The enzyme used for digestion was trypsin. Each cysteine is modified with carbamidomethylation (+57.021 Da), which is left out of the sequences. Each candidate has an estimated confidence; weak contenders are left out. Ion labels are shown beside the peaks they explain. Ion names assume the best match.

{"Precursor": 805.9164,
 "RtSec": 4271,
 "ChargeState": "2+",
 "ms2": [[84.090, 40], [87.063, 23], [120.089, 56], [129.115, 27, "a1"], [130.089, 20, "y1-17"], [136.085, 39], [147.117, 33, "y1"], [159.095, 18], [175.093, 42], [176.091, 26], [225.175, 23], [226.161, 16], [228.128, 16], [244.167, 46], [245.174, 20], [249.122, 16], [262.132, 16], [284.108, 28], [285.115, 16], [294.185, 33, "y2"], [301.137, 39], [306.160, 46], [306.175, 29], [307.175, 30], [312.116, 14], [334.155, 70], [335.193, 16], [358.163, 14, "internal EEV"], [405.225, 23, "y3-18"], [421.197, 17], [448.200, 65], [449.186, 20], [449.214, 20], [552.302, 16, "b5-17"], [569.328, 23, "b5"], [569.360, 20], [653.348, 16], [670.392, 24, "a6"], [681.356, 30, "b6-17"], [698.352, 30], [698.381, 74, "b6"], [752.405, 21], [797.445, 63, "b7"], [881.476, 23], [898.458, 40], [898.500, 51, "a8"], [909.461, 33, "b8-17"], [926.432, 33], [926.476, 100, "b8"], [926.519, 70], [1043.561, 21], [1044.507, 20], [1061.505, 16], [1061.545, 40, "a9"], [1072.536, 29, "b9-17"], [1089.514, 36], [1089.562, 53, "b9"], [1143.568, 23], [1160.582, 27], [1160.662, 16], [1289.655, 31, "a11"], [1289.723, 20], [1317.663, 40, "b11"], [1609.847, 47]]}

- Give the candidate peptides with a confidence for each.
  * RILGEEVEYVEFK [0.99]

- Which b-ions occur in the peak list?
  b5, b6, b7, b8, b9 and b11.

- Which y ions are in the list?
  y1 and y2.

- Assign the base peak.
  You are looking at b8 at m/z 926.476, which corresponds to the first 8 residues (RILGEEVE), charge 1+.